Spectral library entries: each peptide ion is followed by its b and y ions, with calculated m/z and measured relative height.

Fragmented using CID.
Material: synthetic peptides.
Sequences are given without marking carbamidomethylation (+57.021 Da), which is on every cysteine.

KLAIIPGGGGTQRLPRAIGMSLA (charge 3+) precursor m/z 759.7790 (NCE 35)
213.657 <1%> "b4^2+", 242.186 <1%> "b2", 270.199 <1%> "b5^2+", 290.171 <1%> "y3",
313.223 <1%> "b3", 347.237 <1%> "b7^2+", 404.258 <1%> "b9^2+", 421.212 <1%> "y4",
426.307 <3%> "b4", 458.258 <1%> "y9^2+", 478.233 <1%> "y5", 483.293 <1%> "b11^2+",
539.392 <9%> "b5", 547.322 <1%> "b12^2+", 591.317 <1%> "y6", 592.850 <1%> "y11^2+",
625.372 <2%> "b13^2+", 636.444 <1%> "b6", 662.354 <1%> "y7", 730.441 <7%> "b15^2+",
750.487 <9%> "b8", 764.425 <1%> "y15^2+", 792.936 <1%> "y16^2+", 807.509 <1%> "b9",
808.491 <1%> "b16^2+", 818.455 <1%> "y8", 821.446 <3%> "y17^2+", 864.530 <1%> "b10",
869.973 <100%> "y18^2+", 900.552 <1%> "b18^2+", 915.508 <1%> "y9", 926.515 <32%> "y19^2+",
929.063 <1%> "b19^2+", 965.578 <1%> "b11", 983.057 <18%> "y20^2+", 994.583 <1%> "b20^2+",
1018.575 <61%> "y21^2+", 1028.592 <1%> "y10", 1038.099 <2%> "b21^2+", 1075.117 <42%> "y22^2+",
1093.636 <1%> "b12", 1094.641 <1%> "b22^2+", 1184.693 <1%> "y11", 1249.738 <1%> "b13",
1312.752 <1%> "y12", 1362.822 <1%> "b14", 1470.821 <1%> "y14"

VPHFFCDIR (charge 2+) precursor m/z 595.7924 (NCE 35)
175.119 <1%> "y1", 197.128 <1%> "b2", 282.134 <1%> "y4^2+", 288.203 <33%> "y2",
334.187 <1%> "b3", 355.668 <1%> "y5^2+", 403.230 <1%> "y3", 429.202 <1%> "y6^2+",
452.195 <1%> "b7^2+", 481.256 <1%> "b4", 497.732 <100%> "y7^2+", 546.258 <10%> "y8^2+",
563.261 <3%> "y4", 628.324 <1%> "b5", 710.329 <6%> "y5", 788.355 <1%> "b6",
857.397 <6%> "y6", 903.382 <23%> "b7", 994.456 <5%> "y7", 1016.466 <1%> "b8",
1091.509 <1%> "y8"

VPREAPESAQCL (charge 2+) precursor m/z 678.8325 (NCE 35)
197.128 <1%> "b2", 292.133 <41%> "y2", 325.685 <1%> "b6^2+", 353.230 <4%> "b3",
390.206 <1%> "b7^2+", 420.191 <14%> "y3", 433.722 <1%> "b8^2+", 469.241 <3%> "b9^2+",
482.272 <7%> "b4", 491.228 <6%> "y4", 533.270 <20%> "b10^2+", 553.309 <71%> "b5",
578.260 <14%> "y5", 613.285 <100%> "b11^2+", 629.298 <25%> "y11^2+", 650.362 <5%> "b6",
707.303 <1%> "y6", 779.405 <33%> "b7", 804.356 <57%> "y7", 866.437 <17%> "b8",
875.393 <5%> "y8", 937.474 <46%> "b9", 1004.435 <3%> "y9", 1065.532 <81%> "b10",
1160.536 <3%> "y10", 1225.563 <1%> "b11", 1257.589 <1%> "y11"

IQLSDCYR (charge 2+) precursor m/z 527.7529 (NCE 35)
175.119 <5%> "y1", 242.150 <38%> "b2", 307.124 <1%> "y4^2+", 338.182 <5%> "y2",
350.640 <1%> "y5^2+", 355.234 <15%> "b3", 407.182 <3%> "y6^2+", 442.266 <6%> "b4",
471.211 <6%> "y7^2+", 498.213 <5%> "y3", 557.293 <2%> "b5", 613.240 <13%> "y4",
700.272 <39%> "y5", 717.324 <3%> "b6", 813.356 <100%> "y6", 880.387 <6%> "b7",
941.415 <1%> "y7"

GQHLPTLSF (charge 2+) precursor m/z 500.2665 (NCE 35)
166.086 <36%> "y1", 186.087 <2%> "b2", 253.118 <75%> "y2", 267.145 <1%> "b5^2+",
317.669 <1%> "b6^2+", 323.146 <5%> "b3", 366.202 <14%> "y3", 374.211 <7%> "b7^2+",
407.727 <1%> "y7^2+", 417.727 <92%> "b8^2+", 436.230 <65%> "b4", 467.250 <4%> "y4",
471.756 <2%> "y8^2+", 533.283 <3%> "b5", 564.303 <34%> "y5", 634.331 <22%> "b6",
677.387 <5%> "y6", 747.415 <100%> "b7", 814.446 <2%> "y7", 834.447 <48%> "b8",
942.504 <1%> "y8"

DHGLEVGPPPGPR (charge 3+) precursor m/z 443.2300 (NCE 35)
127.050 <1%> "b2^2+", 175.119 <1%> "y1", 212.103 <1%> "b4^2+", 213.627 <1%> "y4^2+",
253.093 <1%> "b2", 262.153 <8%> "y5^2+", 272.172 <1%> "y2", 276.624 <1%> "b5^2+",
310.679 <100%> "y6^2+", 326.158 <4%> "b6^2+", 329.193 <2%> "y3", 339.190 <35%> "y7^2+",
354.669 <35%> "b7^2+", 388.724 <8%> "y8^2+", 403.196 <32%> "b8^2+", 423.199 <2%> "b4",
426.246 <17%> "y4", 451.722 <5%> "b9^2+", 500.248 <1%> "b10^2+", 509.788 <1%> "y10^2+",
523.299 <45%> "y5", 538.298 <1%> "y11^2+", 552.241 <7%> "b5", 577.285 <1%> "b12^2+",
620.352 <25%> "y6", 651.310 <17%> "b6", 677.373 <7%> "y7", 708.331 <45%> "b7",
776.441 <1%> "y8", 805.384 <2%> "b8", 902.437 <1%> "b9"

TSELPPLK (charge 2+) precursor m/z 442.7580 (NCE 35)
147.113 <3%> "y1", 189.087 <32%> "b2", 227.655 <2%> "y4^2+", 260.197 <2%> "y2",
284.197 <1%> "y5^2+", 318.130 <17%> "b3", 348.718 <2%> "y6^2+", 357.250 <6%> "y3",
392.234 <8%> "y7^2+", 431.214 <38%> "b4", 454.302 <86%> "y4", 528.266 <2%> "b5",
567.386 <42%> "y5", 625.319 <7%> "b6", 696.429 <100%> "y6", 738.403 <15%> "b7",
783.461 <8%> "y7"

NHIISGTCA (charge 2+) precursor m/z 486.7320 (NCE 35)
250.086 <15%> "y2", 252.109 <2%> "b2", 283.158 <1%> "b5^2+", 351.133 <4%> "y3",
362.193 <8%> "b7^2+", 365.193 <5%> "b3", 408.155 <5%> "y4", 429.711 <4%> "y8^2+",
442.208 <100%> "b8^2+", 478.277 <56%> "b4", 495.187 <12%> "y5", 565.309 <5%> "b5",
608.271 <2%> "y6", 622.331 <3%> "b6", 721.355 <1%> "y7", 723.378 <15%> "b7",
858.414 <1%> "y8", 883.409 <2%> "b8"

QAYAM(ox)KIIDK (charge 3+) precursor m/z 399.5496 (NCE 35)
147.113 <19%> "y1", 188.116 <1%> "y3^2+", 200.103 <4%> "b2", 244.658 <9%> "y4^2+",
262.140 <10%> "y2", 308.705 <18%> "y5^2+", 355.171 <4%> "b6^2+", 363.166 <6%> "b3",
375.224 <61%> "y3", 382.223 <71%> "y6^2+", 411.713 <2%> "b7^2+", 417.741 <100%> "y7^2+",
434.203 <2%> "b4", 468.255 <4%> "b8^2+", 488.308 <18%> "y4", 499.273 <81%> "y8^2+",
525.768 <31%> "b9^2+", 534.792 <19%> "y9^2+", 581.239 <3%> "b5", 616.403 <3%> "y5",
709.334 <1%> "b6", 763.438 <1%> "y6", 822.418 <1%> "b7"

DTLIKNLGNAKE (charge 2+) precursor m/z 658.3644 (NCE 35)
217.082 <5%> "b2", 316.174 <1%> "y6^2+", 330.166 <26%> "b3", 343.198 <1%> "b6^2+",
347.193 <8%> "y3", 373.196 <1%> "y7^2+", 399.740 <1%> "b7^2+", 428.250 <1%> "b8^2+",
443.250 <16%> "b4", 461.235 <6%> "y4", 485.272 <3%> "b9^2+", 518.257 <29%> "y5",
571.345 <4%> "b5", 584.838 <9%> "b11^2+", 631.341 <16%> "y6", 685.388 <10%> "b6",
745.384 <63%> "y7", 798.472 <19%> "b7", 855.493 <10%> "b8", 873.479 <100%> "y8",
969.536 <18%> "b9", 986.563 <38%> "y9", 1040.573 <37%> "b10", 1099.647 <6%> "y10",
1168.668 <4%> "b11", 1200.695 <1%> "y11"

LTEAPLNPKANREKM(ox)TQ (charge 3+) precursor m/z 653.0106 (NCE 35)
215.139 <4%> "b2", 248.124 <1%> "y2", 262.131 <1%> "y4^2+", 344.182 <2%> "b3",
395.159 <1%> "y3", 404.703 <1%> "y6^2+", 415.219 <4%> "b4", 461.724 <1%> "y7^2+",
482.777 <1%> "b9^2+", 497.243 <1%> "y8^2+", 512.271 <1%> "b5", 518.295 <1%> "b10^2+",
523.254 <1%> "y4", 561.290 <1%> "y9^2+", 609.817 <6%> "y10^2+", 653.367 <1%> "b12^2+",
666.838 <2%> "y11^2+", 717.889 <1%> "b13^2+", 723.380 <1%> "y12^2+", 739.398 <1%> "b7",
771.906 <61%> "y13^2+", 781.936 <1%> "b14^2+", 807.425 <43%> "y14^2+", 808.398 <8%> "y6",
836.451 <1%> "b8", 855.454 <1%> "b15^2+", 871.946 <100%> "y15^2+", 905.978 <1%> "b16^2+",
922.441 <17%> "y7", 922.470 <17%> "y16^2+", 964.546 <1%> "b9", 993.478 <1%> "y8",
1035.583 <1%> "b10", 1121.573 <1%> "y9", 1149.626 <1%> "b11", 1218.626 <1%> "y10",
1332.669 <1%> "y11"

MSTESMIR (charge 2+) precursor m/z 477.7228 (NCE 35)
175.119 <11%> "y1", 219.080 <33%> "b2", 288.203 <9%> "y2", 318.163 <2%> "y5^2+",
320.127 <4%> "b3", 368.687 <22%> "y6^2+", 412.203 <3%> "y7^2+", 419.243 <25%> "y3",
449.170 <25%> "b4", 506.276 <44%> "y4", 536.202 <4%> "b5", 635.318 <31%> "y5",
667.243 <4%> "b6", 736.366 <100%> "y6", 780.327 <8%> "b7", 823.398 <65%> "y7"

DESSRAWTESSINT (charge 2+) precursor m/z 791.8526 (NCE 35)
234.108 <7%> "y2", 245.077 <1%> "b2", 332.109 <2%> "b3", 347.193 <4%> "y3",
416.683 <7%> "b7^2+", 419.141 <2%> "b4", 434.225 <6%> "y4", 467.207 <3%> "b8^2+",
521.257 <24%> "y5", 575.242 <19%> "b5", 575.244 <19%> "b10^2+", 582.786 <4%> "y10^2+",
618.760 <9%> "b11^2+", 626.302 <29%> "y11^2+", 646.279 <24%> "b6", 650.299 <19%> "y6",
669.818 <14%> "y12^2+", 675.302 <22%> "b12^2+", 732.323 <90%> "b13^2+", 734.339 <23%> "y13^2+",
751.347 <45%> "y7", 832.358 <81%> "b7", 933.406 <31%> "b8", 937.426 <12%> "y8",
1008.463 <7%> "y9", 1062.449 <73%> "b9", 1149.481 <26%> "b10", 1164.564 <2%> "y10",
1236.513 <29%> "b11", 1251.596 <1%> "y11", 1338.628 <1%> "y12", 1349.597 <100%> "b12",
1463.640 <1%> "b13", 1467.671 <1%> "y13"

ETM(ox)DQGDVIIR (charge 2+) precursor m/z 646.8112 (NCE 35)
231.098 <1%> "b2", 288.203 <48%> "y2", 308.195 <1%> "y5^2+", 336.706 <1%> "y6^2+",
378.133 <1%> "b3", 401.287 <86%> "y3", 458.248 <1%> "y8^2+", 493.160 <4%> "b4",
500.355 <34%> "y4", 531.766 <30%> "y9^2+", 582.290 <5%> "y10^2+", 615.382 <19%> "y5",
621.218 <6%> "b5", 672.404 <100%> "y6", 678.240 <1%> "b6", 793.267 <2%> "b7",
800.462 <17%> "y7", 892.335 <7%> "b8", 915.489 <22%> "y8", 1005.419 <6%> "b9",
1062.525 <3%> "y9", 1118.503 <7%> "b10"